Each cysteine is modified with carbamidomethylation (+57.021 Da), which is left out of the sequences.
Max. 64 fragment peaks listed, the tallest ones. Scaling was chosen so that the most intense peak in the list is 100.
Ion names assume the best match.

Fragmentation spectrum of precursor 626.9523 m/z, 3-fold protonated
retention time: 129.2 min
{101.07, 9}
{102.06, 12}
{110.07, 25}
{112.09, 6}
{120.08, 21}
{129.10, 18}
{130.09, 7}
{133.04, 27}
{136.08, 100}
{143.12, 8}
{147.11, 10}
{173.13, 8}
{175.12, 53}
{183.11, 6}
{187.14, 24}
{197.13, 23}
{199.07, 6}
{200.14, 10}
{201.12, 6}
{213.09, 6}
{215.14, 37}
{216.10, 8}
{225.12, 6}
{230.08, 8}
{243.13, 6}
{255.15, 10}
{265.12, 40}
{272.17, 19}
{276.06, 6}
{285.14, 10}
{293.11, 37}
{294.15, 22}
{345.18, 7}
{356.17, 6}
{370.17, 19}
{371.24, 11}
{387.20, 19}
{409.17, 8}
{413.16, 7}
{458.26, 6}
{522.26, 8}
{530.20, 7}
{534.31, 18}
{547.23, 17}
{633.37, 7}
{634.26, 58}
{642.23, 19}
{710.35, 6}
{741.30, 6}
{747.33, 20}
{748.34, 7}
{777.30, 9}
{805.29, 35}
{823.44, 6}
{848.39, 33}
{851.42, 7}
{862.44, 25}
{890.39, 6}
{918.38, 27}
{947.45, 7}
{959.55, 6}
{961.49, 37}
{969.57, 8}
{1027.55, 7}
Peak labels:
175.12,y1
387.20,y3
547.23,y4
634.26,y5
848.39,y7
413.16,b3
642.23,b5
805.29,b6
918.38,b7
370.17,y3-NH3
530.20,y4-NH3
741.30,b6-CH4SO
777.30,a6
173.13,int. LS-CO
183.11,int. LS-H2O
187.14,int. LT-CO
197.13,int. LT-H2O
201.12,int. LS
213.09,int. PD
215.14,int. LT
230.08,int. ND
101.07,imm. Q
110.07,imm. H
112.09,imm. R-NH3
133.04,imm. C(cam)
136.08,imm. Y
Sequence: M(ox)QHNDYILTLSCPDR
Confidence: confident, 99%
Modifications: oxidation on M1
Formula: C78H123N23O27S2
Precursor mass error: -2.6 ppm
Backbone bonds with an ion: 9 of 14
Species: Bordetella bronchiseptica

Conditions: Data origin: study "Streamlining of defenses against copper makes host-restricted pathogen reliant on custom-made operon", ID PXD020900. Sample species: Bordetella bronchiseptica. The study examines how Bordetella species cope with copper excess. Bacteria grown in Stainer-Scholte medium with or without 2 mM CuSO4 were analysed by shotgun proteomics of soluble and insoluble fractions to find copper-induced proteins. Recorded for this sample: material: cells; medium: Stainer-Scholte medium. The sample was digested using trypsin. Which instrument? Q Exactive.